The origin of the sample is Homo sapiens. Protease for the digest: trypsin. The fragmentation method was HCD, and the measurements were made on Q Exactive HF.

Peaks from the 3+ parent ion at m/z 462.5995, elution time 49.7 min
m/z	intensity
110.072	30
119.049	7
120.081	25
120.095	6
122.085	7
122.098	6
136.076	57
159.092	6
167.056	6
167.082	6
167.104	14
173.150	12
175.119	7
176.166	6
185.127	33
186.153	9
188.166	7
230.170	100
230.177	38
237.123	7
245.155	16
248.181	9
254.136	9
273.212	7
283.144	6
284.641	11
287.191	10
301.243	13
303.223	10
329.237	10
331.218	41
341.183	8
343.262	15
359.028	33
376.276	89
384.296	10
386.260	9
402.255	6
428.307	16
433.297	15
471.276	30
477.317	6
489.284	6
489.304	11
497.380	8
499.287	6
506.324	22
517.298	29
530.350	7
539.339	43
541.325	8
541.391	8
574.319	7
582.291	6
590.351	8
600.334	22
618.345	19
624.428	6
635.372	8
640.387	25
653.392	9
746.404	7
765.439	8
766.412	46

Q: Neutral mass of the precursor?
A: The value is 1384.777 Da, the product of (m/z − 1.00728) and 3.

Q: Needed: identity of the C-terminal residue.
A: Lysine, i.e. K.

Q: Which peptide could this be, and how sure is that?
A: [TMT6plex]-TWTQTYK[TMT6plex] (very strong)

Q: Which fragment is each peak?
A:
| m/z | ion |
|---|---|
| 376.276 | y1 |
| 539.339 | y2 |
| 640.387 | y3 |
| 331.218 | b1 |
| 517.298 | b2 |
| 618.345 | b3 |
| 746.404 | b4 |
| 499.287 | b2-18 |
| 600.334 | b3-18 |
| 303.223 | a1 |
| 489.304 | a2 |
| 590.351 | a3 |
| 136.076 | immonium Y |
| 159.092 | immonium W |
| 230.170 | tag ion |